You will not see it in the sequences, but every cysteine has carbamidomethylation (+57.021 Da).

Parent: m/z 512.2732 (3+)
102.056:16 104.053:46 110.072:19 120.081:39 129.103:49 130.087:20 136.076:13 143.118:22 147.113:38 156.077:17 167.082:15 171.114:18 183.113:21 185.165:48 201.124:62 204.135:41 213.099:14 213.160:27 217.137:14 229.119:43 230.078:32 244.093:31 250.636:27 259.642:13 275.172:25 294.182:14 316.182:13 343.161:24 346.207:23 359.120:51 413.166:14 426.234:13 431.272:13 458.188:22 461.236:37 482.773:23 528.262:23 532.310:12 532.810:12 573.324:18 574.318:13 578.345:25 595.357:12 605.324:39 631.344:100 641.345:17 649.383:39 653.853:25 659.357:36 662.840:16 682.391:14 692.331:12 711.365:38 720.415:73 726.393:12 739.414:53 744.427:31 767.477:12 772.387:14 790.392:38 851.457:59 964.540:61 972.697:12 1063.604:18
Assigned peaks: y(1) 147.113 | y(3) 431.272 | y(4) 578.345 | y(5) 649.383 | y(6) 720.415 | y(7) 851.457 | y(7)++ 426.234 | y(8) 964.540 | y(8)++ 482.773 | y(9) 1063.604 | y(9)++ 532.310 | y(11)++ 653.853 | y(12)++ 711.365 | b(2) 229.119 | b(3) 343.161 | y(1)-H2O 129.103 | y(1)-NH3 130.087 | a(2) 201.124 | internal DNE 359.120 | internal DNEV 458.188 | immonium E 102.056 | immonium M 104.053 | immonium F 120.081 | y(9)++ 13C 532.810
First choice: IDNEVLMAAFQRK
Confidence: 0.99
Modifications: none; Formula: C67H111N19O20S; Precursor error: +0.3 ppm; Share of listed intensity explained: 46%; Bonds covered: 11 of 12; Organism: Homo sapiens; Neutral mass: 1533.798 Da; Order not fixed by the main ion series: Q11-R12

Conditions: Taxon: Homo sapiens. The sample: method: Q Exactive, LC-MS/MS. The enzyme used for digestion was trypsin. The experiment used HCD for fragmentation.